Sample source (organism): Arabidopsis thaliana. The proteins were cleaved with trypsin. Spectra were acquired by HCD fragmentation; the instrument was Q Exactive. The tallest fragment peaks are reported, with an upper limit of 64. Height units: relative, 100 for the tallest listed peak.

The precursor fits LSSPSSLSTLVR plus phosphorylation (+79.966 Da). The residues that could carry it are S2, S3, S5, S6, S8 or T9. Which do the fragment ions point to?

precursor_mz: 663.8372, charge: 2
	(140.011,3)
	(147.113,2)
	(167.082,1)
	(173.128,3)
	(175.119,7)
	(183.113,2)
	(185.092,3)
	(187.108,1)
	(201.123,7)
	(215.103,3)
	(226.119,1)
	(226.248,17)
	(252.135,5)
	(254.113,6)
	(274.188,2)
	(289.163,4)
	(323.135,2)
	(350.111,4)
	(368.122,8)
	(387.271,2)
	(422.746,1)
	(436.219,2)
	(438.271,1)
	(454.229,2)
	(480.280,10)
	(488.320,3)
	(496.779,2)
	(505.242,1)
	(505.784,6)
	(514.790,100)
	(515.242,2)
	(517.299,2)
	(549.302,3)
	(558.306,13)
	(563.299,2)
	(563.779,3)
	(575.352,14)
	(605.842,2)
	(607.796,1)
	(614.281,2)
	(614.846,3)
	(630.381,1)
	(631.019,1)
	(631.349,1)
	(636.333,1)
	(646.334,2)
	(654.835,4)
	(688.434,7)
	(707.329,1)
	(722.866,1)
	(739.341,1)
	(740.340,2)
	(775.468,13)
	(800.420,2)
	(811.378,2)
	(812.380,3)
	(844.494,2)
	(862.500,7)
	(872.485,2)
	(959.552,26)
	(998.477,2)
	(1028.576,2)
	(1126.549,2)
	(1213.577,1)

It is S3, and not S2, that fits b2 at 201.123, y10^2 at 563.779 and y10 at 1126.549. b3 at 368.122, y9^2 at 480.280 and y9 at 959.552: consistent with S3, not with S5. The evidence from y9^2 at 480.280, y7 at 775.468 and y9 at 959.552 fits S3 and not S6. The modification resides on S3; written in full, LSS(+79.97)PSSLSTLVR.

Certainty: almost certain, 99%
Ion assignments: y1 175.119, y2 274.188, y3 387.271, y4 488.320, y5 575.352, y6 688.434, y7 775.468, y8 862.500, y9 959.552, y9^2 480.280, y10 1126.549, y10^2 563.779, y11 1213.577, b2 201.123, b3 368.122, y8-H2O 844.494, y8-H2O^2 422.746, y10-H3PO4 1028.576, y10-H3PO4^2 514.790, y11-H3PO4^2 558.306, b2-H2O 183.113, b3-H2O 350.111, b5-H3PO4 454.229, a2 173.128, parent-H3PO4^2 614.846, parent-H2O^2 654.835, internal PS-H2O 167.082, internal PS 185.092